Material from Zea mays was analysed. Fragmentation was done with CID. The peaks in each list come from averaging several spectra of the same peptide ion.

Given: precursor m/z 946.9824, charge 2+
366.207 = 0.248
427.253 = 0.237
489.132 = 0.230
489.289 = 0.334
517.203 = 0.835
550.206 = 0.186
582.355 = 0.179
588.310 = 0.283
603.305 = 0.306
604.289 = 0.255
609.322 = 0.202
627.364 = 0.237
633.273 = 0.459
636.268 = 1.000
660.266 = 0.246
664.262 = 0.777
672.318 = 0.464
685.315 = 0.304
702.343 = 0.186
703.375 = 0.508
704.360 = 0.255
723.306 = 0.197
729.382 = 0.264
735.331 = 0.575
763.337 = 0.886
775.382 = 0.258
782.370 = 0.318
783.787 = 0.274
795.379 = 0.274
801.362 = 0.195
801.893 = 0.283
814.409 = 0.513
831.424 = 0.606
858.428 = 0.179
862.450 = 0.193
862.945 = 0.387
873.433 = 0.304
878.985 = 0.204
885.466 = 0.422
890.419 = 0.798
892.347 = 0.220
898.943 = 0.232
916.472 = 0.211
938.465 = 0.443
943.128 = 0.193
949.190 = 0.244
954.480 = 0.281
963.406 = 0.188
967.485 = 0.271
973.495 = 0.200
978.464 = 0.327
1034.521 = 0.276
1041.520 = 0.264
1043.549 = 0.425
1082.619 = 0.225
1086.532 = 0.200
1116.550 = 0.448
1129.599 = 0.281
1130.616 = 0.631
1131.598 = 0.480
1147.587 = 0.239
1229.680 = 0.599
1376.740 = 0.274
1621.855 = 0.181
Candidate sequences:
1. LC(+57.02)QDFVSLVQEWLQK | 0.99
Modifications: carbamidomethylation on C2; Calculated monoisotopic mass: 1891.9502 Da; Explained intensity: 41%; Cleavages seen: 7 of 14; Order not fixed by the main ion series: C2-D4, L8-V9, E11-K15
Fragment ions: {"636.268": "a5", "763.337": "b6", "517.203": "b4", "890.419": "y14^2", "664.262": "b5", "1130.616": "y9", "831.424": "y6", "1229.680": "y10", "735.331": "a6", "814.409": "y6-NH3", "703.375": "y5", "938.465": "prec-NH3^2", "1043.549": "y8", "801.893": "y13-NH3^2", "1376.740": "y11"}